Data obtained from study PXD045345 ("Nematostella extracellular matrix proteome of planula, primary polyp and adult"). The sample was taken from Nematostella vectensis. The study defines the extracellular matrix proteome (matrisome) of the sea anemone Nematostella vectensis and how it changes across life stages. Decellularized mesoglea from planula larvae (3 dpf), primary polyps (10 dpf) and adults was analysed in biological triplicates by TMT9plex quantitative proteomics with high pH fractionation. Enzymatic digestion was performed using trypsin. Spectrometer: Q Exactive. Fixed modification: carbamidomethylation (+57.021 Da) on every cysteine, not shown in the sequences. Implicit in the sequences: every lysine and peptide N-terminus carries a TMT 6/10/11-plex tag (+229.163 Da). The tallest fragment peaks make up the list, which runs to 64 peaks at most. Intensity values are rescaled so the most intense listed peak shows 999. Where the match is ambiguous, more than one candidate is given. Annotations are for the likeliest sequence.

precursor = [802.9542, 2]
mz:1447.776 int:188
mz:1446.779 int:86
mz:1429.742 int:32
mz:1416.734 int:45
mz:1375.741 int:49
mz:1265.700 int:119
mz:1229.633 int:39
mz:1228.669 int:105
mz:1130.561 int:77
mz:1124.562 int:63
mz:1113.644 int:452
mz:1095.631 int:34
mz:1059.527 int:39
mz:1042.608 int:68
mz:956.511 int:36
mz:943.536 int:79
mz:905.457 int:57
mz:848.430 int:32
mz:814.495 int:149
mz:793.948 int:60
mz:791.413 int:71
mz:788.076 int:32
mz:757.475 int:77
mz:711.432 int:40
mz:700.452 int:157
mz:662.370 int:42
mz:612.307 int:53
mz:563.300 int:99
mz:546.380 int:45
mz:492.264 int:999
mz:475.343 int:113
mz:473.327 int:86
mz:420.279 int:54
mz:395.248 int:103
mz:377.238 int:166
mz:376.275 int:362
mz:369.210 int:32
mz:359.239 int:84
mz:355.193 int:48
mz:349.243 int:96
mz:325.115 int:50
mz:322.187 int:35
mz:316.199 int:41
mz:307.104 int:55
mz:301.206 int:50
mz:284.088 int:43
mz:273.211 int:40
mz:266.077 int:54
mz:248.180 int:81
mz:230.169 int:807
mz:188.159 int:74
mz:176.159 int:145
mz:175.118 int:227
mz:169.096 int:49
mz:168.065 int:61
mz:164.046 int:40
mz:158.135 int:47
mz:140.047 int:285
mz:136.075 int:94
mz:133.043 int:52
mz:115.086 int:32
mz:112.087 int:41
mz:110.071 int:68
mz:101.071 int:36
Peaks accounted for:
376.275,y1+
475.343,y2+
546.380,y3+
700.452,y5+
757.475,y6+
814.495,y7+
943.536,y8+
1042.608,y9+
1113.644,y10+
1228.669,y11+
377.238,b1+
492.264,b2+
563.300,b3+
662.370,b4+
791.413,b5+
848.430,b6+
905.457,b7+
1059.527,b9+
1130.561,b10+
1229.633,b11+
1095.631,y10-H2O+
349.243,a1+
793.948,prec-H2O++
230.169,tag ion
Call: FN[+0.9840]AVEGGPGAVK
How sure: very high
Other candidates: none
Mods: deamidation on N2 | Monoisotopic mass: 1603.8976 Da | Precursor mass error: -2.3 ppm | Share of listed intensity explained: 60% | Cleavages seen: 10 of 11 | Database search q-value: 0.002 | Organism: Nematostella vectensis | Measured neutral mass: 1603.894 Da | Stretches of unproven order: P8-G9